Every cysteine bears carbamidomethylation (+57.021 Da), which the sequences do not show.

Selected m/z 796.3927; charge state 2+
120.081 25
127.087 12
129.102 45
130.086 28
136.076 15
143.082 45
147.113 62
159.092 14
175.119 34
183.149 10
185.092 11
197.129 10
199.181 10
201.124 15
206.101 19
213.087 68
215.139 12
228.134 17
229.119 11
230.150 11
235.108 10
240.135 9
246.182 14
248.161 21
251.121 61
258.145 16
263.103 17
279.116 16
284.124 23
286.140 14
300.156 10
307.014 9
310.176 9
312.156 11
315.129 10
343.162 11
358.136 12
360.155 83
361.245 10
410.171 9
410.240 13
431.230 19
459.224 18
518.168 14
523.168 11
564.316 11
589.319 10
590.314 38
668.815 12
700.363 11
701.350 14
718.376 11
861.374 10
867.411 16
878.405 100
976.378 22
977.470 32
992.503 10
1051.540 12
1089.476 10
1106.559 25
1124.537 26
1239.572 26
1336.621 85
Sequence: [Carbamyl]-VIPDFVCQGGDITK (99%)
Chemical formula: C69H110N18O23S; Calculated monoisotopic mass: 1590.7712 Da; Intensity explained: 65%; Protein match: E3 SUMO-protein ligase RanBP2 (RANBP2, P49792); Residues: 3116-3129; Neutral mass: 1590.771 Da; Order not fixed by the main ion series: G9-D11
Annotation: y(1) (147.113) | y(2) (248.161) | y(3) (361.245) | y(6) (590.314) | y(7) (718.376) | y(8) (878.405) | y(9) (977.470) | y(10) (1124.537) | y(11) (1239.572) | y(12) (1336.621) | y(12)²⁺ (668.815) | b(1) (143.082) | y(1)-H2O (129.102) | y(1)-NH3 (130.086) | y(2)-H2O (230.150) | y(7)-H2O (700.363) | y(7)-NH3 (701.350) | y(8)-NH3 (861.374) | internal PD-CO (185.092) | internal IT-H2O (197.129) | internal DI-CO (201.124) | internal PD (213.087) | internal IT (215.139) | internal DI (229.119) | internal DF-CO (235.108) | internal DF (263.103) | internal GDI (286.140) | internal GGDI (343.162) | internal QGGD (358.136) | internal PDF (360.155) | internal PDFV (459.224) | F immonium (120.081)

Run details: Sample source (organism): Homo sapiens. The sample: clinical group: histologically normal; time: adult; material: CD4+ T cells; extract: basic reversed-phase peptide fractionation; method: basic reversed-phase fractionation, LTQ Orbitrap Elite; fraction: 22. Protease for the digest: trypsin. How were the ions fragmented? By HCD.